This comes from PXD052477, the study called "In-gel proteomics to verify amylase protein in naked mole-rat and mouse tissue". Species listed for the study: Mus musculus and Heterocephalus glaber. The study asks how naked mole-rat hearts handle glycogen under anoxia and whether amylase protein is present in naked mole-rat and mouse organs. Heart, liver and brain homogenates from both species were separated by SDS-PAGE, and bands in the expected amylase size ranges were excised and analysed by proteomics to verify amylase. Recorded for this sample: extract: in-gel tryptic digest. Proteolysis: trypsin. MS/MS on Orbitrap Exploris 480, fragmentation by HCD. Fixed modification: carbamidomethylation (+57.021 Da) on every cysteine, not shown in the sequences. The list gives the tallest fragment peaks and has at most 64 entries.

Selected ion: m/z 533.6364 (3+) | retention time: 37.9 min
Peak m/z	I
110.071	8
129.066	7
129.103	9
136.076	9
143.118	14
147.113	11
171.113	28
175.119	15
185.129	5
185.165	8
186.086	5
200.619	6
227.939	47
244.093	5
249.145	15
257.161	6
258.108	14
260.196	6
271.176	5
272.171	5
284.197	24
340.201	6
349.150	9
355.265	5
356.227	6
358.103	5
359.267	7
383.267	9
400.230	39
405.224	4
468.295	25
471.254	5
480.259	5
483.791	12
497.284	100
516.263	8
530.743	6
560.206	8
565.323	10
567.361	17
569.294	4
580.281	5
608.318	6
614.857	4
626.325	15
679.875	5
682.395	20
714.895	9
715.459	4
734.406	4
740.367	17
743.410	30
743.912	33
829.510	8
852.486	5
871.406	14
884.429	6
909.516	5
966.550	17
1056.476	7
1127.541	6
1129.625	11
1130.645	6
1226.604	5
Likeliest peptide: IGAEVYHNLKN(+0.98)VIK, 0.90
Molecular formula: C73H119N19O21
Precursor mass error: +2.9 ppm
Explained intensity: 31%
Measured neutral mass: 1597.887 Da
Order not shown by the fragments: A3-E4, L9-N11
What each peak is:
ion	m/z
y1	147.113
y2	260.196
y3	359.267
y7	829.510
y8^2+	483.791
y9	1129.625
y9^2+	565.323
y10^2+	614.857
y12^2+	714.895
y13^2+	743.410
b2	171.113
b8	884.429
y1-H2O	129.103
y13-H2O^2+	734.406
a2	143.118
internal-GAE	258.108
internal-NLK	356.227
internal-NLKN(+0.98)	471.254
immonium H	110.071
immonium Y	136.076
y13^2+ isotope	743.912